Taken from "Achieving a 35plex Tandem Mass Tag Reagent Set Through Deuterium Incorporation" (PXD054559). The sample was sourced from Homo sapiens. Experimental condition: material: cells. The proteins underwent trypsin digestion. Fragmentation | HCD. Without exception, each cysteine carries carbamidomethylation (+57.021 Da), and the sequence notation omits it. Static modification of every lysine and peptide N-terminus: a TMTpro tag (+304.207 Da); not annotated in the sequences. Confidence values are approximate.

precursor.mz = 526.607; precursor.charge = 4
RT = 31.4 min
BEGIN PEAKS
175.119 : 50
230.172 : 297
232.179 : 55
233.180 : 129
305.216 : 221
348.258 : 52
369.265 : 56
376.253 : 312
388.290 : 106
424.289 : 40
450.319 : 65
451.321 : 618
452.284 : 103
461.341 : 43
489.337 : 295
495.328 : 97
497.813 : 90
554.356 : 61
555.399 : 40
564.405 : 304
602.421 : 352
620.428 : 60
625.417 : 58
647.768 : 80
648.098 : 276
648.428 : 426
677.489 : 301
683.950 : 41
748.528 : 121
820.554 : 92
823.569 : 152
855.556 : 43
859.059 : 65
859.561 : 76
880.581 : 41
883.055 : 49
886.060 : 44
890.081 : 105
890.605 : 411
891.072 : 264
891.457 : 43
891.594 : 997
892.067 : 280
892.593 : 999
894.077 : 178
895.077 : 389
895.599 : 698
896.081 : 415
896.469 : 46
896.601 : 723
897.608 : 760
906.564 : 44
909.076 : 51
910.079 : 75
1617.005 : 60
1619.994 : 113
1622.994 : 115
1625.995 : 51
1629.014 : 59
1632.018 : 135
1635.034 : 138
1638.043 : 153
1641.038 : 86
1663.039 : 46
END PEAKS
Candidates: {"KQKEIIK": "55%", "AEGKIIKK": "5%"}
Interpreted peaks for the leading candidate: 451.321 (y1), 564.405 (y2), 677.489 (y3), 305.216 (cleaved tag), 369.265 (b1^2+), 683.950 (y6^2+), 424.289 (b2-H2O^2+)